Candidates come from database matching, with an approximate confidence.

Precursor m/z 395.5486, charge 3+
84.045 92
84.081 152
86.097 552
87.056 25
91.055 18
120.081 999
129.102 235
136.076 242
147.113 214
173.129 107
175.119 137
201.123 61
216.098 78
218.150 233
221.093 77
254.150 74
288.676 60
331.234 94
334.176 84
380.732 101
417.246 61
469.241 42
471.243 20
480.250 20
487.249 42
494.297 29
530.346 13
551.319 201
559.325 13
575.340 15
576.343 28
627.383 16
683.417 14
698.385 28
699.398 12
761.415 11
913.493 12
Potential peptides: {"ATVNTFGYIAK": 0.99}
Elemental formula: C55H85N13O16 | Calculated monoisotopic mass: 1183.6237 Da | Cleavages seen: 6 of 10 | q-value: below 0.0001 | Protein's organism: Mus musculus | Measured neutral mass: 1183.624 Da | Stretches of unproven order: A1-T5
Labelled peaks:
147.113  y1
218.150  y2
331.234  y3
494.297  y4
551.319  y5
698.385  y6
487.249  b5
129.102  y1-18
201.123  y2-17
254.150  b3-18
469.241  b5-18
216.098  NT internal
221.093  GY internal
334.176  GYI internal
84.081  immonium K-17
86.097  immonium L/I
87.056  immonium N
120.081  immonium F
136.076  immonium Y

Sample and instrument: The specimen is from Mus musculus. Experimental condition: material: nuclear extract; extract: GFP-trap immunoprecipitate. For digestion, trypsin was used. Note that the data were acquired on Q Exactive HF-X with HCD fragmentation.